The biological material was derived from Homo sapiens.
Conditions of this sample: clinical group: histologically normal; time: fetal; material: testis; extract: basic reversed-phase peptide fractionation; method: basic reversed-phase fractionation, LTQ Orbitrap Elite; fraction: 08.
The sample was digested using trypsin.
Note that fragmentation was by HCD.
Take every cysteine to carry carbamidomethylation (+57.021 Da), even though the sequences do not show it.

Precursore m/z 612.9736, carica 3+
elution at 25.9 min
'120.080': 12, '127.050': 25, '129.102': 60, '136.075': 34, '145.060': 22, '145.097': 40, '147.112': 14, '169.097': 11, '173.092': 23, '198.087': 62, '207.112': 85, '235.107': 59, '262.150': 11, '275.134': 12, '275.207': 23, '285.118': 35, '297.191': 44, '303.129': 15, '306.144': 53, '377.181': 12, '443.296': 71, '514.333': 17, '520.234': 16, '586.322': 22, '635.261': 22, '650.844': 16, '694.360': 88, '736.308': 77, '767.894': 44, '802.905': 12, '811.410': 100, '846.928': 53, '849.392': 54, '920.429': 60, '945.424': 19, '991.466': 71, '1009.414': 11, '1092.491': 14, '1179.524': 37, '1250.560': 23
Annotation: 120.080 (F immonium); 129.102 (y1-H2O); 145.060 (b1); 147.112 (y1); 169.097 (internal AP); 198.087 (b2-H2O); 207.112 (internal SF-CO); 235.107 (internal SF); 275.134 (a3); 275.207 (y2); 285.118 (b3-H2O); 297.191 (internal PAK); 303.129 (b3); 306.144 (internal ASF); 443.296 (y4); 514.333 (y5); 586.322 (y11^2); 650.844 (y12^2); 694.360 (y13^2); 767.894 (y14^2); 811.410 (y15^2); 846.928 (y16^2)
Sequence: (+43.01)-TASFSESRADEVAPAKK
Reliability: 99%
Explained intensity: 62% | Bond coverage: 10 of 16 | Source protein: ATP-citrate synthase (ACLY, P53396) | Species: Homo sapiens | Residues the ladder does not order: S7-V12, P14-A15